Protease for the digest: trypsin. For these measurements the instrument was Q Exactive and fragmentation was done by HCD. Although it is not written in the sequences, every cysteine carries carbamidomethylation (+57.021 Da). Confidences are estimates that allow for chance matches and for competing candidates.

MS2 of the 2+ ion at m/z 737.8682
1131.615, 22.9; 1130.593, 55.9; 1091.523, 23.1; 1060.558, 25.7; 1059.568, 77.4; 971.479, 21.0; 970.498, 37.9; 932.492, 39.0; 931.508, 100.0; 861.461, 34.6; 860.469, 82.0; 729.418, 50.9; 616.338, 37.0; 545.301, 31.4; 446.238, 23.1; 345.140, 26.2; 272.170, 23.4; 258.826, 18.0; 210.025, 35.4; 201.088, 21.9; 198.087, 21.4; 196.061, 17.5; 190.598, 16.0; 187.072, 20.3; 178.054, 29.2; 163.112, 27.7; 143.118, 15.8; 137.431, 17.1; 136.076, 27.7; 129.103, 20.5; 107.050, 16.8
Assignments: 446.238 = y4+, 545.301 = y5+ +V, 616.338 = y6+ +A, 729.418 = y7+ +L, 860.469 = y8+ +M, 931.508 = y9+ +A, 1059.568 = y10+ +Q, 1130.593 = y11+ +A, 345.140 = b4+, 198.087 = b3-H2O+, 187.072 = int(GE), 201.088 = int(EA)
Peptide call: ASGEAQAMLAVAEAR
Posterior probability: 99%
Could also be: none found
Modifications: none | Chemical formula: C60H103N19O22S | Monoisotopic mass: 1473.7246 Da | Intensity explained: 54% | Backbone bonds with an ion: 8 of 14 | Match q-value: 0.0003 | Measured neutral mass: 1473.722 Da | Order taken from the database: A1-E4, A12-R15